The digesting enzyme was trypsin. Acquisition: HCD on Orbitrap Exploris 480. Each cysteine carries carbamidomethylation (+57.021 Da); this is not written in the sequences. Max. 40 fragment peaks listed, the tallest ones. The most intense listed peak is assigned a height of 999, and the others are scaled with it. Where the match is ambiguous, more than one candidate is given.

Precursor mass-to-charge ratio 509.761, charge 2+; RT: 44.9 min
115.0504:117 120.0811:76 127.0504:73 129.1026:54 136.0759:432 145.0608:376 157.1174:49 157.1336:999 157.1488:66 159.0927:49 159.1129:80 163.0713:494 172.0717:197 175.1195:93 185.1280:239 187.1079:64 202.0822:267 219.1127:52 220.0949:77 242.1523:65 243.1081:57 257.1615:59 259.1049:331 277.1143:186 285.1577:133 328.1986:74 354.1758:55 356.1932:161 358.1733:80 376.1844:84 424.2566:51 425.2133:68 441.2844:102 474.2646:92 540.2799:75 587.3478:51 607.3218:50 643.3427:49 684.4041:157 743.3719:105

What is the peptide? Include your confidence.
- AIGGGLSSVGGGS, firm

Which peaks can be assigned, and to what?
[(115.0504, "internal GG"), (145.0608, "y2-H2O"), (157.1336, "a2"), (159.1129, "internal SV-CO"), (163.0713, "y2"), (172.0717, "internal GGG"), (185.1280, "b2"), (187.1079, "internal SV"), (202.0822, "y3-H2O"), (220.0949, "y3"), (242.1523, "b3"), (259.1049, "y4-H2O"), (277.1143, "y4"), (285.1577, "internal IGGG"), (328.1986, "a5"), (356.1932, "b5"), (358.1733, "y5-H2O"), (376.1844, "y5"), (643.3427, "b8")]

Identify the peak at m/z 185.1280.
m/z: 185.1280 | Ion: b2 | Description: the first 2 residues (AI), charge 1+

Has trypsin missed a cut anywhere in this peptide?
Missed cleavages: none.

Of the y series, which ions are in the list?
y2, y3, y4 and y5.